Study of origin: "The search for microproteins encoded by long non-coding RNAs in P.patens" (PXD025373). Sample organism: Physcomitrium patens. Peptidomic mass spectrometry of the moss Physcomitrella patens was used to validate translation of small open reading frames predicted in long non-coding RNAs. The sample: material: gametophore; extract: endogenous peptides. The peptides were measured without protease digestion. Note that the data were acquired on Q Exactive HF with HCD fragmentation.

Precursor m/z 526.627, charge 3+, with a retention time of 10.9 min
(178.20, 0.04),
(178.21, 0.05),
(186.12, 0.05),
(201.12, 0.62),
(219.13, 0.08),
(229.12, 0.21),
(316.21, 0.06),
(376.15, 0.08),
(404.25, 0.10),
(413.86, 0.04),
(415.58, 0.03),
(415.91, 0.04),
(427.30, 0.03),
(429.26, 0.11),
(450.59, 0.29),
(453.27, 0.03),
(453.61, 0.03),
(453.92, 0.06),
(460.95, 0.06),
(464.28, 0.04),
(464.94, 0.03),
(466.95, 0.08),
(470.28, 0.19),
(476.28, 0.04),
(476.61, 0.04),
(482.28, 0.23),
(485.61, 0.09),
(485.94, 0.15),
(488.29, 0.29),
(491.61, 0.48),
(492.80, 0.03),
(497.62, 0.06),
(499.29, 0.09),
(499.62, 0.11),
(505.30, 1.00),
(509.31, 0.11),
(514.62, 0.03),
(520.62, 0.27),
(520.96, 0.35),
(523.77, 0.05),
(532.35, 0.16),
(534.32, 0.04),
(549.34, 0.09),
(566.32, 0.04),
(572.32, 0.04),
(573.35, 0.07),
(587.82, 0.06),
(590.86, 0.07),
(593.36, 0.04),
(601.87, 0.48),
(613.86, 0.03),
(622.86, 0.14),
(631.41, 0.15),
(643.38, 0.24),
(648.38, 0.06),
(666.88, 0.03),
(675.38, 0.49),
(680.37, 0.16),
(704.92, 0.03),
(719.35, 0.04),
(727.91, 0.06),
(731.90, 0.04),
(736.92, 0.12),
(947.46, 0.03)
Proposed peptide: DLM[Oxidation]GKGNSKVKGKIS
Confidence: 0.99
Cleavages seen: 10 of 14; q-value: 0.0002; Source protein: Uncharacterized protein (LOC112272658, A0A2K1IX92); Position in protein: 173-187; Taxon: Physcomitrium patens; Neutral mass: 1576.859 Da; Stretches of unproven order: G6-K9, G12-K13
Matched peaks: internal GK at 186.12; a(2) at 201.12; y(2) at 219.13; b(2) at 229.12; y(6)^2+ at 316.21; b(3) at 376.15; y(4) at 404.25; internal KGKI at 427.30; y(13)^3+ at 450.59; y(14)^3+ at 488.29; prec-CH4SO^3+ at 505.30; y(10)^2+ at 509.31; prec-H2O^3+ at 520.62; prec-NH3^3+ at 520.96; b(10)^2+ at 523.77; y(5) at 532.35; y(11)^2+ at 573.35; b(11)^2+ at 587.82; y(12)^2+ at 601.87; y(6) at 631.41; y(13)-CH4SO^2+ at 643.38; y(13)-NH3^2+ at 666.88; y(13)^2+ at 675.38; b(13)^2+ at 680.37; b(14)-H2O^2+ at 727.91; b(14)^2+ at 736.92; b(9) at 947.46